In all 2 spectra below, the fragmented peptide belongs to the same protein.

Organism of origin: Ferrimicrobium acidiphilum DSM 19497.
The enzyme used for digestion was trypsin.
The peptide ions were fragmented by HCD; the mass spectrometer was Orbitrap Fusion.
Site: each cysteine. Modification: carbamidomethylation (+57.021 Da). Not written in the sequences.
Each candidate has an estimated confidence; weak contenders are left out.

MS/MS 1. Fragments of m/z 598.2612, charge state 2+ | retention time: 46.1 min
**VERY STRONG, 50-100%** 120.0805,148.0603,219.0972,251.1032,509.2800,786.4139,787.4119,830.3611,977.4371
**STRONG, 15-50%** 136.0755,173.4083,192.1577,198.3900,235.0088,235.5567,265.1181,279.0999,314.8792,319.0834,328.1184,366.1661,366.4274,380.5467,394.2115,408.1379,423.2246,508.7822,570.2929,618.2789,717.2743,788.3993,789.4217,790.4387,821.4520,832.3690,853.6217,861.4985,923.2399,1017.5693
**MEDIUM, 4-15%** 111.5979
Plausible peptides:
1. YEDPDPIFAE (almost certain)
Matched peaks: 120.0805 = imm F | 136.0755 = imm Y | 148.0603 = y1 | 219.0972 = y2 | 265.1181 = a2 | 366.1661 = y3 | 408.1379 = b3 | 423.2246 = internal-PDPI | 570.2929 = internal-PDPIF | 717.2743 = b6 | 830.3611 = b7 | 977.4371 = b8

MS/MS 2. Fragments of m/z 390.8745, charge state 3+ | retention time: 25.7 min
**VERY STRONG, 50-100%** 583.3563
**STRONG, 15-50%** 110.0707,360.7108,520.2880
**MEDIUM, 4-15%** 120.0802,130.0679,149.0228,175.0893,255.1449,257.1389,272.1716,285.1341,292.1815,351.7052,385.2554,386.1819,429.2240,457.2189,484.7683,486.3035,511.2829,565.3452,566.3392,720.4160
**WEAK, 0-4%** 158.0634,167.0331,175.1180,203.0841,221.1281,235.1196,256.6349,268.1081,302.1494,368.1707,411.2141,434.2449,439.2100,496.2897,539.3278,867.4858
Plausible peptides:
1. MATFHPTLPR (almost certain)
Matched peaks: 110.0707 = imm H | 120.0802 = imm F | 175.0893 = a2 | 175.1180 = y1 | 203.0841 = b2 | 235.1196 = internal-HP | 255.1449 = y2-NH3 | 257.1389 = internal-FH-CO | 272.1716 = y2 | 285.1341 = internal-FH | 292.1815 = y5²⁺ | 351.7052 = y6-H2O²⁺ | 360.7108 = y6²⁺ | 368.1707 = internal-TFH-H2O | 385.2554 = y3 | 386.1819 = internal-TFH | 434.2449 = y7²⁺ | 457.2189 = internal-ATFH | 484.7683 = y8²⁺ | 486.3035 = y4 | 511.2829 = y9-H2O²⁺ | 520.2880 = y9²⁺ | 565.3452 = y5-H2O | 583.3563 = y5 | 720.4160 = y6 | 867.4858 = y7

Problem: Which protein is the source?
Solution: Putative oxidoreductase (FEAC_05060, A0A0D8FWX2).

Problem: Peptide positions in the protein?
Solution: YEDPDPIFAE (85-94), MATFHPTLPR (302-311).

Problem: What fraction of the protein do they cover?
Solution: 5%, that is 20 of 387 residues.